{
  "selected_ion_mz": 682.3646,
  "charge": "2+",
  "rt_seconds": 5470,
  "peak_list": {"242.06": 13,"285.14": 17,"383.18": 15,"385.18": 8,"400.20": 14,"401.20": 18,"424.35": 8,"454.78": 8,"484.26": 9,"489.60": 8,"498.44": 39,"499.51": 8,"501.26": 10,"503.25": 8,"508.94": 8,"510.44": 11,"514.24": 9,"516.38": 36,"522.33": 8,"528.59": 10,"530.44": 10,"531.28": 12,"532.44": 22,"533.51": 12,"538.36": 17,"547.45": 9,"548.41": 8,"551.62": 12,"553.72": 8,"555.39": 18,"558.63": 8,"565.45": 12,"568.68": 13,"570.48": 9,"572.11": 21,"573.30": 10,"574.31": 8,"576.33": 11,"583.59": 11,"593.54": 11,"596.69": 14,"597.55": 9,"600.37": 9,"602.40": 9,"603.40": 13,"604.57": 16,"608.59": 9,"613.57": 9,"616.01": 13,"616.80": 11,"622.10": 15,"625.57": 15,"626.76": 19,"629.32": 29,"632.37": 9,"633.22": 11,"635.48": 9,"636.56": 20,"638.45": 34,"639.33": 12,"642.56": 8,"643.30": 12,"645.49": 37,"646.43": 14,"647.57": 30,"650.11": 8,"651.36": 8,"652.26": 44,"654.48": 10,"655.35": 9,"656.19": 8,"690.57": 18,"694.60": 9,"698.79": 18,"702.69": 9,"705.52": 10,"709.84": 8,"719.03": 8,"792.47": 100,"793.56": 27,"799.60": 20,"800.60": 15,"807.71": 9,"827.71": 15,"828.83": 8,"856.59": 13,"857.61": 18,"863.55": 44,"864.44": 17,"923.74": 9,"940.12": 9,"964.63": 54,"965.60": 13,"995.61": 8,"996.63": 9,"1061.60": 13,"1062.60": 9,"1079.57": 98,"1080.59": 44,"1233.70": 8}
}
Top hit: LK(carb)DTAFEDLLR
Estimated confidence: fairly confident, 85%
PTMs: carbamylation on K2 | Molecular formula: C60H98N16O20 | Theoretical neutral mass: 1362.7143 Da | Intensity explained: 36% | Backbone bonds with an ion: 7 of 10 | Neutral mass: 1362.715 Da
Ions assigned: 401.20 is y3 +LLR | 516.38 is y4 +D | 645.49 is y5 +E | 792.47 is y6 +F | 863.55 is y7 +A | 964.63 is y8 +T | 1079.57 is y9 +D | 285.14 is b2 +LK(carb) | 400.20 is b3 +D | 501.26 is b4 +T | 484.26 is b4-NH3 | 555.39 is b5-NH3 | 383.18 is b3-NH3 or y3-H2O | 646.43 is y5 13C | 793.56 is y6 13C | 864.44 is y7 13C | 965.60 is y8 13C | 1080.59 is y9 13C

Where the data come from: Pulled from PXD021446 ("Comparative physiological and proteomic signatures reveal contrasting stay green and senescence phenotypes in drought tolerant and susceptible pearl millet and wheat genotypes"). Organisms in this study: Triticum aestivum and [Pennisetum] glaucum subsp. monodii. Proteins were cut into peptides with trypsin. Spectra were acquired by CID fragmentation; the instrument was LTQ Orbitrap Elite. The fragment scans are low resolution (about ±0.5 m/z).